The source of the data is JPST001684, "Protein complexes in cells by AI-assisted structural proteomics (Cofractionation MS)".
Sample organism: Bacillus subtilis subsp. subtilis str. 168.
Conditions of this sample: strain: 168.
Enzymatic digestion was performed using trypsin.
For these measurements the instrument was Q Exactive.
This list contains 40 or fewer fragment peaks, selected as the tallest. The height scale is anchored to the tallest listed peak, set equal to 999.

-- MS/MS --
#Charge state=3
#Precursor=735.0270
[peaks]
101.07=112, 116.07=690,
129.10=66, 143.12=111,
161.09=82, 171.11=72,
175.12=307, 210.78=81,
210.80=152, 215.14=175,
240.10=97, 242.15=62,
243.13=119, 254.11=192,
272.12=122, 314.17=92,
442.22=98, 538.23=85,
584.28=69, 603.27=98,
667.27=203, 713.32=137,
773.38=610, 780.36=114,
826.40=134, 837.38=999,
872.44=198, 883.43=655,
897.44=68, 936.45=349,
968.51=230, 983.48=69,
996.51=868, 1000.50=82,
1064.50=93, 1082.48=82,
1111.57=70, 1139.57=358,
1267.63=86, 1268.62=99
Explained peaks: 175.12 is y1, 538.23 is y4, 667.27 is y5, 780.36 is y6, 837.38 is y7, 936.45 is y8, 1064.50 is y9, 584.28 is b5, 713.32 is b6, 826.40 is b7, 883.43 is b8, 442.22 is b8²⁺, 996.51 is b9, 1139.57 is b10, 1267.63 is b11, 603.27 is y5-CH4SO, 773.38 is y7-CH4SO, 1000.50 is y9-CH4SO, 1111.57 is a10, 143.12 is internal LG-CO, 171.11 is internal LG, 215.14 is internal EL-CO, 243.13 is internal EL, 254.11 is internal E[+14.0157]Q-H2O, 272.12 is internal E[+14.0157]Q, 314.17 is internal GLE[+14.0157], 101.07 is Q immonium
Best match: RPNTDELGLE[+14.0157]QVGIEM[+15.9949]TDR (strong, 90%)
Mods: methylation on E10 and oxidation on M16
Formula: C90H151N27O35S
Theoretical neutral mass: 2202.0587 Da
Precursor mass error: +0.2 ppm
Bonds covered: 12 of 18
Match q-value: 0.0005
Neutral mass: 2202.059 Da
Order taken from the database: R1-D5, M16-D18